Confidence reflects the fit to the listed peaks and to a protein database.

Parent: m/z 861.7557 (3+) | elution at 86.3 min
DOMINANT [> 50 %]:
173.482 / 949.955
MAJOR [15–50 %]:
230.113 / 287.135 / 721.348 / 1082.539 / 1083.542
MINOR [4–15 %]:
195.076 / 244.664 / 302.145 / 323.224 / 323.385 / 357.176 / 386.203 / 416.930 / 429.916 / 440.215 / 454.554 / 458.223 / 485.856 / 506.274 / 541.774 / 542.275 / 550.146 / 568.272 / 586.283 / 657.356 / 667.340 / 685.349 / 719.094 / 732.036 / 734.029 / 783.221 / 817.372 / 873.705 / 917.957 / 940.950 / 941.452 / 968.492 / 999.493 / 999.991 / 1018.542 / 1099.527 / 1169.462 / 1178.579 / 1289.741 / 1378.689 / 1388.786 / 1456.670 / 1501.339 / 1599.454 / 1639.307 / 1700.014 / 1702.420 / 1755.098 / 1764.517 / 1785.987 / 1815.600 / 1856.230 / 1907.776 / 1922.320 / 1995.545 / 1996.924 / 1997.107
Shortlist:
1. TQGVEAVPTTGTPFDPNIHDAIM(+15.99)R	high, 90%
Mods: oxidation on M23 | Molecular formula: C111H175N31O38S | Matched intensity: 50% | Backbone bonds with an ion: 8 of 23 | Protein match: GrpE protein homolog (CGE1, Q945T1)
Peak assignments: 230.113 [b2] | 287.135 [b3] | 302.145 [y5-H2O^2] | 357.176 [int. GVEA] | 386.203 [b4] | 440.215 [int. DPNI] | 458.223 [int. PTTGT] | 506.274 [y4] | 541.774 [y9^2] | 568.272 [b6-H2O] | 586.283 [b6] | 657.356 [a7] | 667.340 [b7-H2O] | 685.349 [b7] | 721.348 [y12^2] | 917.957 [y17-CH4SO^2] | 940.950 [y17-H2O^2] | 941.452 [y17-H2O^2+i] | 949.955 [y17^2] | 999.493 [y18^2] | 999.991 [y18^2+i] | 1018.542 [y9-CH4SO] | 1082.539 [y9] | 1083.542 [y9+i] | 1099.527 [y20^2]

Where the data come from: Sample source (organism): Chlamydomonas reinhardtii. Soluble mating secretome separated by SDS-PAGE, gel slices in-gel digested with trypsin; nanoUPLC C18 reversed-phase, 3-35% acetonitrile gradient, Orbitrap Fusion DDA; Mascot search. The sample: material: soluble secretome of mating gametes; extract: SDS-PAGE gel slice, tryptic digest. Proteolysis was carried out with trypsin. Run on Orbitrap Fusion, fragmented with HCD.